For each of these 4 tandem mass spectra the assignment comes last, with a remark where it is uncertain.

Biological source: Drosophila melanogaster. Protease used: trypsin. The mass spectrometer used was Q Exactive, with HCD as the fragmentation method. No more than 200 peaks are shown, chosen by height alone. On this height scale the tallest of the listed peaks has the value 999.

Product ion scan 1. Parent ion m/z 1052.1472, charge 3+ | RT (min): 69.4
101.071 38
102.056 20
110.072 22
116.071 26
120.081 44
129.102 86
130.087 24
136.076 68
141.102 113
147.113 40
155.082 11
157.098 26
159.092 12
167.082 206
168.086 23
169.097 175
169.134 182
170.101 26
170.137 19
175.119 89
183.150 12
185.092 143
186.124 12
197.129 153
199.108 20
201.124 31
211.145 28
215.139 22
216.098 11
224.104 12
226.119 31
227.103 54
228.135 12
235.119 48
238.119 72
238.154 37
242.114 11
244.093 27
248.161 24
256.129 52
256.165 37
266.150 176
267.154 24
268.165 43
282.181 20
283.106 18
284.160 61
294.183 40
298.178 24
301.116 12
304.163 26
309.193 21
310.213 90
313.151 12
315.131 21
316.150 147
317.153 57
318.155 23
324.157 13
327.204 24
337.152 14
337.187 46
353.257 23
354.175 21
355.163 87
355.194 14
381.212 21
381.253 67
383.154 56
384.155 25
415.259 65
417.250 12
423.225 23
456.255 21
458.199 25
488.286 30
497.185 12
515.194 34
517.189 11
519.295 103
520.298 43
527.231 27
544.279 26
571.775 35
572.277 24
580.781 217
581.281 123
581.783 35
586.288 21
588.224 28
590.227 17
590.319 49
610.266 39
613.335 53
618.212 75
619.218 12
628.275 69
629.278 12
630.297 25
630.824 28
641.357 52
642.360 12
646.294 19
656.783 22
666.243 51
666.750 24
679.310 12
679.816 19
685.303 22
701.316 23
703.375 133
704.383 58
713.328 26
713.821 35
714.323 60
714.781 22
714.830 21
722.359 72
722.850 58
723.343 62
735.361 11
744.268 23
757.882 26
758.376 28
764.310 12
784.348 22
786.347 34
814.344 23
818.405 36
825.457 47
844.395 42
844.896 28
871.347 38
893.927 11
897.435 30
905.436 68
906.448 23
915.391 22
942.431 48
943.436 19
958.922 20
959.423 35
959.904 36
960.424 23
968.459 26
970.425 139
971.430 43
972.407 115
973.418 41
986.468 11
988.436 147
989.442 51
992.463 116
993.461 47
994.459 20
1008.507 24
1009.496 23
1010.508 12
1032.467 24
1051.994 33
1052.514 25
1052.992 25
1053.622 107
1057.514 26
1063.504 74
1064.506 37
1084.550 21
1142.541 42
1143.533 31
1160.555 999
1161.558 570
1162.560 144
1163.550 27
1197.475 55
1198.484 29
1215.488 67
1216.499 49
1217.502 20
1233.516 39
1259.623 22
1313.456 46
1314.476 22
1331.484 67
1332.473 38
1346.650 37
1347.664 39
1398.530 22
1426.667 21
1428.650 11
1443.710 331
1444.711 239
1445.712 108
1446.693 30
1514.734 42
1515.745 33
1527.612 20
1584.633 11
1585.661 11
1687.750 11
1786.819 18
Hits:
1. TSSGS[+79.9663]MLGSEDQAPVLAPSVPASSDSQALER (low, 45%)
2. TSS[+79.9663]GSMLGSEDQAPVLAPSVPASSDSQALER (very low, 15%)
3. TS[+79.9663]SGSMLGSEDQAPVLAPSVPASSDSQALER (very low, 15%)
4. T[+79.9663]SSGSMLGSEDQAPVLAPSVPASSDSQALER (very low, 10%)
The site of the modification is ambiguous.
Interpreted peaks, taking the likeliest candidate:
y1 175.119
y2 304.163
y3 417.250
y4 488.286
y6 703.375
y7 818.405
y8 905.436
y9 992.463
y10 1063.504
y11 1160.555
y11^2+ 580.781
y12 1259.623
y13 1346.650
y14 1443.710
y14^2+ 722.359
y15 1514.734
y15^2+ 757.882
b7 744.268
b13 1331.484
b15 1527.612
y11-18 1142.541
y11-18^2+ 571.775
y14-17 1426.667
b4-18 315.131
b7-98 646.294
b13-98 1233.516
b13-18 1313.456
b13-17 1314.476
internal APS-18 238.119
internal APS 256.129
internal PSV-18 266.150
internal APV 268.165
internal LAP 282.181
internal PSV 284.160
internal PVL 310.213
internal PSVP 381.212
internal APVL 381.253
immonium Q 101.071
immonium E 102.056
internal PSV-18 iso1 267.154
y11-18^2+ iso1 572.277
y11^2+ iso1 581.281
y11^2+ iso2 581.783
y6 iso1 704.383
y9 iso1 993.461
y9 iso2 994.459
y10 iso1 1064.506
y11 iso1 1161.558
y11 iso2 1162.560
y13 iso1 1347.664
y14 iso1 1444.711
y14 iso2 1445.712
y15 iso1 1515.745

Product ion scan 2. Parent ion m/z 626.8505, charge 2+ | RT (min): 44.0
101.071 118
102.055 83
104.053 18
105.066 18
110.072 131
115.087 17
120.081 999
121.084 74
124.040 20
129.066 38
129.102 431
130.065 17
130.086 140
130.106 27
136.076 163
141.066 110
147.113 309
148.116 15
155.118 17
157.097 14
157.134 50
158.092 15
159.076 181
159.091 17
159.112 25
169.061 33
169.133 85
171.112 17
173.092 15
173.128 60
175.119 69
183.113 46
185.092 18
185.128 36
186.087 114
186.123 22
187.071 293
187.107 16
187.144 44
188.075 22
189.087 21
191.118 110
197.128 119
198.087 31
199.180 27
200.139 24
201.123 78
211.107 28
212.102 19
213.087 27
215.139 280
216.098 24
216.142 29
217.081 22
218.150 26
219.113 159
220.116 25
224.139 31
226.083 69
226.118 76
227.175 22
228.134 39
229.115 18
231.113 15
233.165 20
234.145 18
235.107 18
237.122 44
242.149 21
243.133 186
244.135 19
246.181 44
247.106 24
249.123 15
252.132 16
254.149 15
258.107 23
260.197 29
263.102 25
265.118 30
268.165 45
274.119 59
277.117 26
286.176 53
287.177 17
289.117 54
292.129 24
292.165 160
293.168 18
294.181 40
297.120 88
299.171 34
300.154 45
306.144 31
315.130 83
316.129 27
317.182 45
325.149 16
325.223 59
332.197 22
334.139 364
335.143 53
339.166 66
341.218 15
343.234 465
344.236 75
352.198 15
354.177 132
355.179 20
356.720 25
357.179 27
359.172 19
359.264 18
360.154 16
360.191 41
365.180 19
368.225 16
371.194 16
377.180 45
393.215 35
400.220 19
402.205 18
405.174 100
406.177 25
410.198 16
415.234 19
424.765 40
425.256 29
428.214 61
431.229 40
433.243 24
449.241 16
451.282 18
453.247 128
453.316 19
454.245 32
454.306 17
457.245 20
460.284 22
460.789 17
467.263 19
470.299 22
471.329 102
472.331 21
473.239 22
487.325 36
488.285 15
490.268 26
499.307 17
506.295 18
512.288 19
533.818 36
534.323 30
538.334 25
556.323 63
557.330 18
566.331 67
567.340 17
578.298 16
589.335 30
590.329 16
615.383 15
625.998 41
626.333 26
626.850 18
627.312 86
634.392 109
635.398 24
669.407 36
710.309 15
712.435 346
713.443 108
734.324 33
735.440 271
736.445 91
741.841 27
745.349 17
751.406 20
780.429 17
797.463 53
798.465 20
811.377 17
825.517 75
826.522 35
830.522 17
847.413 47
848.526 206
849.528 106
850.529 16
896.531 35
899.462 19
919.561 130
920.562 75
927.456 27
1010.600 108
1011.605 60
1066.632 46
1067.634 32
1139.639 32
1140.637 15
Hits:
1. GEFALTYKPVK (high, 99%)
Modifications: none
Protein: 40S ribosomal protein S15 (RpS15, Q7JZW2)
Interpreted peaks:
y1 147.113
y2 246.181
y3 343.234
y4 471.329
y5 634.392
y6 735.440
y6^2+ 368.225
y7 848.526
y7^2+ 424.765
y8 919.561
y8^2+ 460.284
y9 1066.632
y9^2+ 533.818
b2 187.071
b3 334.139
b4 405.174
y1-18 129.102
y1-17 130.086
y3-18 325.223
y4-18 453.316
y4-17 454.306
y8-18^2+ 451.282
y10-18^2+ 589.335
b2-18 169.061
a2 159.076
a3 306.144
a4 377.180
parent^2+ 626.850
internal AL-28 157.134
internal PV-28 169.133
internal AL 185.128
internal LT-28 187.144
internal FA-28 191.118
internal PV 197.128
internal LT 215.139
internal FA 219.113
internal TY-28 237.122
internal TY-18 247.106
internal EF-28 249.123
internal TY 265.118
internal ALT-18 268.165
internal EF 277.117
internal ALT 286.176
internal YK 292.165
internal FAL 332.197
internal TYK 393.215
internal FALT 433.243
internal ALTY 449.241
internal YKPV 488.285
internal TYKP 490.268
internal LTYK 506.295
immonium E 102.055
immonium F 120.081
immonium Y 136.076
immonium F iso1 121.084
y1-18 iso1 130.106
y1 iso1 148.116
b2 iso1 188.075
internal LT iso1 216.142
internal FA iso1 220.116
internal ALT iso1 287.177
internal YK iso1 293.168
b3 iso1 335.143
y3 iso1 344.236
b4 iso1 406.177
y8^2+ iso1 460.789
y4 iso1 472.331
y9^2+ iso1 534.323
y5 iso1 635.398
y6 iso1 736.445
y7 iso1 849.528
y7 iso2 850.529
y8 iso1 920.562
y9 iso1 1067.634

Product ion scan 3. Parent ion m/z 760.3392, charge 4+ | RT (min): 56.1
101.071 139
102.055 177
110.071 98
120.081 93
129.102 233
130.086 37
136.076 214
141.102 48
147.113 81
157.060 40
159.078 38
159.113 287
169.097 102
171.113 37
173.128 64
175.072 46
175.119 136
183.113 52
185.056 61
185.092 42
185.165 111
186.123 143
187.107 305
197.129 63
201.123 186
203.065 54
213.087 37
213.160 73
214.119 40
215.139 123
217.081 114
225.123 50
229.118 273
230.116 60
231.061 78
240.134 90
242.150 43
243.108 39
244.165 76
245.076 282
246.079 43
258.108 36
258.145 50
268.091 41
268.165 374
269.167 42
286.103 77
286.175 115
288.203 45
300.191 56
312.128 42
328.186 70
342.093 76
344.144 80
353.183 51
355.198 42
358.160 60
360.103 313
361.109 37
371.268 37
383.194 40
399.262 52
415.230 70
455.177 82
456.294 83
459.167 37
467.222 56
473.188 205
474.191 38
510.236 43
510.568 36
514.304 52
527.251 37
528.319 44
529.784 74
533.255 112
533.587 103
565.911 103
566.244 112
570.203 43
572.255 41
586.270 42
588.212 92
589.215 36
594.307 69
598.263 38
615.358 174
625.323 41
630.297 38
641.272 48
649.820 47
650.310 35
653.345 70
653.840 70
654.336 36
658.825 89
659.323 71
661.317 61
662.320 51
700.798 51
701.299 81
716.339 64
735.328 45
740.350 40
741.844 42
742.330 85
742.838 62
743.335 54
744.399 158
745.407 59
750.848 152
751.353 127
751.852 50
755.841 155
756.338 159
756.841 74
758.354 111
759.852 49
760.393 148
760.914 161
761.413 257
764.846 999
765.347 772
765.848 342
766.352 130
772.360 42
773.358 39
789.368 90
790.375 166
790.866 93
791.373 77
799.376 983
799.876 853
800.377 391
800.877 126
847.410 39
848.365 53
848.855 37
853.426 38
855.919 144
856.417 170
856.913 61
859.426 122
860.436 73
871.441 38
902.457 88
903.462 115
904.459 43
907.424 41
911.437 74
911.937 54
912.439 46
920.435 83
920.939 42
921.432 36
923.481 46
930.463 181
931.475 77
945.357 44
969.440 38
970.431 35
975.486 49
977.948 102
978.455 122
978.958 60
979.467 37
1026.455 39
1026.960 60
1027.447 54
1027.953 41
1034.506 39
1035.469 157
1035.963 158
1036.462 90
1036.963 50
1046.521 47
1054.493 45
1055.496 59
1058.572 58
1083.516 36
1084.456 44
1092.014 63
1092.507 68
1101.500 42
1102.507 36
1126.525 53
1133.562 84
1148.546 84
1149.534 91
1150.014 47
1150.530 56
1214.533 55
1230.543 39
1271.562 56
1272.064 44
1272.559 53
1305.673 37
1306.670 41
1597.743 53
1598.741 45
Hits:
1. VSVLDEDLDDELPS[+79.9663]DEEKADETNRPK (high, 99%)
Modifications: phosphorylation on S14
Protein: Pre-mRNA-splicing factor 38 (Prp38, Q7JVL3)
Interpreted peaks:
y1 147.113
y2 244.165
y4 514.304
y5 615.358
y6 744.399
y7 859.426
y8 930.463
y9^2+ 529.784
y10^2+ 594.307
y11^2+ 658.825
y12^2+ 716.339
y14^2+ 848.365
y14^3+ 565.911
y18^2+ 1084.456
b2 187.107
b3 286.175
b4 399.262
b7 758.354
b8 871.441
b10 1101.500
b11 1230.543
y1-18 129.102
y1-17 130.086
y11-18^2+ 649.820
y11-17^2+ 650.310
y13-98^2+ 750.848
y14-98 1597.743
y14-98^2+ 799.376
y15-98^2+ 855.919
y16-98^2+ 920.435
y17-98^2+ 977.948
y18-98^2+ 1035.469
y19-98^2+ 1092.014
y22-98^2+ 1271.562
b2-18 169.097
b3-18 268.165
b6-18 625.323
b7-18 740.350
b8-18 853.426
a2 159.113
a4 371.268
parent-18^4+ 755.841
internal SVL 300.191
internal VLD 328.186
internal DED-18 342.093
internal DLD 344.144
internal LDE 358.160
internal DED 360.103
internal LDED 473.188
immonium E 102.055
b3-18 iso1 269.167
internal DED iso1 361.109
internal LDED iso1 474.191
y14^3+ iso1 566.244
y11^2+ iso1 659.323
y6 iso1 745.407
y13-98^2+ iso1 751.353
y13-98^2+ iso2 751.852
y14-98^2+ iso1 799.876
y14-98^2+ iso2 800.377
y14-98^2+ iso3 800.877
y15-98^2+ iso1 856.417
y15-98^2+ iso2 856.913
y7 iso1 860.436
y16-98^2+ iso1 920.939
y17-98^2+ iso1 978.455
y17-98^2+ iso2 978.958
y17-98^2+ iso3 979.467
y18-98^2+ iso1 1035.963
y18-98^2+ iso2 1036.462
y18-98^2+ iso3 1036.963
y19-98^2+ iso1 1092.507
b10 iso1 1102.507
y22-98^2+ iso1 1272.064
y22-98^2+ iso2 1272.559
y14-98 iso1 1598.741

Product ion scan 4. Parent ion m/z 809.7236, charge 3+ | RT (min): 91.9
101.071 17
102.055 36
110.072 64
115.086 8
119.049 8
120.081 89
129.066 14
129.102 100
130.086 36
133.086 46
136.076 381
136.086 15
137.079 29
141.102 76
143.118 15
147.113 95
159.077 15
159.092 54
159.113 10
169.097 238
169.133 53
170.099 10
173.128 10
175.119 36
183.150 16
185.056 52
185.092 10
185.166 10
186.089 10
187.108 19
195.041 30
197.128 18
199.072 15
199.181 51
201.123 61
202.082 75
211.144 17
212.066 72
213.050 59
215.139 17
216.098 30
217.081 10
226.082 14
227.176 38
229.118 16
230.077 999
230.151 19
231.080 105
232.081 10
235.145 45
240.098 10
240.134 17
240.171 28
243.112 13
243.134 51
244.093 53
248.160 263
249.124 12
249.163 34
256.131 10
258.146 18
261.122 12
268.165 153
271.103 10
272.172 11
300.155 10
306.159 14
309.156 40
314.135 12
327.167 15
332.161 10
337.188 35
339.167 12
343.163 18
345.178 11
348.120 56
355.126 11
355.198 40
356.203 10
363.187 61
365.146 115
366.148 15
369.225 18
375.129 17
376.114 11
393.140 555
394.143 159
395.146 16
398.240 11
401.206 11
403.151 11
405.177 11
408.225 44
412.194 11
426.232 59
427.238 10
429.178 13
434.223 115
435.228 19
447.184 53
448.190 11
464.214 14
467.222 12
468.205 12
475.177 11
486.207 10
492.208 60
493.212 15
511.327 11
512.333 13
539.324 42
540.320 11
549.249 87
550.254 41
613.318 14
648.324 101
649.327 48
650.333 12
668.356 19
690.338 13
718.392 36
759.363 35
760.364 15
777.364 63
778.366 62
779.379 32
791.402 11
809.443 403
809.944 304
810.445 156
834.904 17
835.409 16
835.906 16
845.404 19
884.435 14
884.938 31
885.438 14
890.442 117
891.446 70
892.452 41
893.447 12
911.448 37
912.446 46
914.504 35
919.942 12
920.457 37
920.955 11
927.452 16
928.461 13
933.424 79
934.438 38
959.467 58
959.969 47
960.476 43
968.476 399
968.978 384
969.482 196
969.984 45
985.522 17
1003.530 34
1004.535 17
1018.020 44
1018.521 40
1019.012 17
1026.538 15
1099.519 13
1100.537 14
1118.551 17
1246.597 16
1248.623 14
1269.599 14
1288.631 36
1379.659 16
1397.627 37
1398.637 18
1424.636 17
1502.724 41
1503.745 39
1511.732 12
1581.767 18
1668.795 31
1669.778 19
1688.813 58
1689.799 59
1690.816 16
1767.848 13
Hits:
1. DNYVPAVSALEQDIIEVDADTK + a sodium ion in place of a proton (+21.982 Da) (site open) (fairly high, 90%)
Protein: Small ribosomal subunit protein eS17 (RpS17, P17704)
Interpreted peaks:
y1 147.113
y2 248.160
y3 363.187
y4 434.223
y5 549.249
y6 648.324
y7 777.364
y8 890.442
y9 1003.530
y10 1118.551
y11 1246.597
y12 1397.627
y14 1581.767
y15 1668.795
y15^2+ 834.904
y16 1767.848
y16^2+ 884.435
y17^2+ 919.942
y18^2+ 968.476
y19^2+ 1018.020
b2 230.077
b3 393.140
b4 492.208
b7 759.363
b13 1424.636
y1-18 129.102
y1-17 130.086
y2-18 230.151
y3-18 345.178
y9-18 985.522
y10-18 1100.537
y17-17^2+ 911.448
y18-18^2+ 959.467
b2-18 212.066
b2-17 213.050
b3-18 375.129
b3-17 376.114
b4-17 475.177
a2 202.082
a3 365.146
a4 464.214
internal PA-28 141.102
internal SA 159.077
internal VS-28 159.113
internal PA 169.097
internal VP-28 169.133
internal VS 187.108
internal VP 197.128
internal DT-18 199.072
internal II-28 199.181
internal DI-28 201.123
internal IE-28 215.139
internal QD-28 216.098
internal DT 217.081
internal II 227.176
internal DI 229.118
internal AVS-18 240.134
internal IE 243.134
internal QD 244.093
internal AVS 258.146
internal VPA 268.165
internal PAVS 355.198
internal PAVSA 426.232
immonium Q 101.071
immonium E 102.055
immonium Y 136.076
immonium Y iso1 137.079
internal PA iso1 170.099
b2 iso1 231.080
b2 iso2 232.081
y2 iso1 249.163
internal PAVS iso1 356.203
a3 iso1 366.148
b3 iso1 394.143
b3 iso2 395.146
internal PAVSA iso1 427.238
y4 iso1 435.228
b4 iso1 493.212
y5 iso1 550.254
y6 iso1 649.327
y6 iso2 650.333
b7 iso1 760.364
y7 iso1 778.366
y15^2+ iso1 835.409
y15^2+ iso2 835.906
y8 iso1 891.446
y8 iso2 892.452
y18-18^2+ iso1 959.969
y18-18^2+ iso2 960.476
y18^2+ iso1 968.978
y18^2+ iso2 969.482
y18^2+ iso3 969.984
y9 iso1 1004.535
y19^2+ iso1 1018.521
y12 iso1 1398.637